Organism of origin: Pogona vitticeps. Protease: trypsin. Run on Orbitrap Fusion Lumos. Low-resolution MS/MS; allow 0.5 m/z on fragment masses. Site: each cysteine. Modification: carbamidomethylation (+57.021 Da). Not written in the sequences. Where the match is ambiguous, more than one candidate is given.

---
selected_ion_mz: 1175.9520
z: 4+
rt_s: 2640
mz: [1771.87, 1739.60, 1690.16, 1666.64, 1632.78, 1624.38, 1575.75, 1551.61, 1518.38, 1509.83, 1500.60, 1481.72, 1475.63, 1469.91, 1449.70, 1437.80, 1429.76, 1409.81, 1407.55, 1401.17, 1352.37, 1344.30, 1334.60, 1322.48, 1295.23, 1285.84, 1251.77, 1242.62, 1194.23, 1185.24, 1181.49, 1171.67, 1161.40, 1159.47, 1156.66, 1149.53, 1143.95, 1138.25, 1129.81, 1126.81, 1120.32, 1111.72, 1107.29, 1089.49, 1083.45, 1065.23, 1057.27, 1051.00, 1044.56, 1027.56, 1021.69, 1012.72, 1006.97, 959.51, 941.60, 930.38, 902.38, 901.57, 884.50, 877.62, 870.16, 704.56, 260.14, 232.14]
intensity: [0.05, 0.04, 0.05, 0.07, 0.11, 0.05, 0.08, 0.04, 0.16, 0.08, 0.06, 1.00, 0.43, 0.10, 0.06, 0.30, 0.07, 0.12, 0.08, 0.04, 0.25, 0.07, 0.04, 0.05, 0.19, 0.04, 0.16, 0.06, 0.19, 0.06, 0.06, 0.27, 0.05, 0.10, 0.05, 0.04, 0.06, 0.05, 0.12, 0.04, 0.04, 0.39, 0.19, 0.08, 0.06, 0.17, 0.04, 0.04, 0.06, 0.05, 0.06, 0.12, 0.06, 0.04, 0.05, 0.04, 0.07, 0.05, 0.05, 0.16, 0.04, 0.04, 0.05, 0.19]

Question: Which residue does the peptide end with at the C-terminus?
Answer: Arginine (R)

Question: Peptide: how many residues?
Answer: Its length is 39 residues.

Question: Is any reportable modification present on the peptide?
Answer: No, nothing to report.

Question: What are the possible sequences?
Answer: CVPGRWQCDYDNDCGDNSDEESCKPRPCSESEFSCANGR
Est. probability: 99%

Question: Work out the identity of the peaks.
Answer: {"1481.72": "y37+++", "1475.63": "y37-H2O+++ or y37-NH3+++", "1437.80": "b11 or y25++", "1171.67": "precursor-H2O++++", "1352.37": "y23++", "1295.23": "y22++", "232.14": "y2", "1194.23": "y20++", "1065.23": "y18++", "1251.77": "y21++", "877.62": "y15++", "1518.38": "y26++", "1409.81": "y24++", "1012.72": "y26+++", "1129.81": "y19++", "1632.78": "y28++", "1159.47": "b9", "1575.75": "y27++", "1666.64": "b13", "1500.60": "y13", "1021.69": "y17++", "1242.62": "y21-H2O++", "1044.56": "b8", "941.60": "y16++", "1322.48": "b10", "260.14": "b2", "1156.66": "y10", "884.50": "b7", "1690.16": "y29++", "1771.87": "y30++", "1051.00": "y27+++", "1551.61": "b12"}

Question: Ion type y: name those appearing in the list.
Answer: y2, y10, y13, y15, y16, y17, y18, y19, y20, y21, y22, y23, y24, y26, y27, y28, y29, y30 and y37.

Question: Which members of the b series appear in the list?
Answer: b2, b7, b8, b9, b10, b12 and b13.

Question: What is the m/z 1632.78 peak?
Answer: m/z 1632.78 is identified as y28++, representing the last 28 residues (NDCGDNSDEESCKPRPCSESEFSCANGR), charge 2+.

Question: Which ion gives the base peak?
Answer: mz=1481.72; ion=y37+++; description=the last 37 residues (PGRWQCDYDNDCGDNSDEESCKPRPCSESEFSCANGR), charge 3+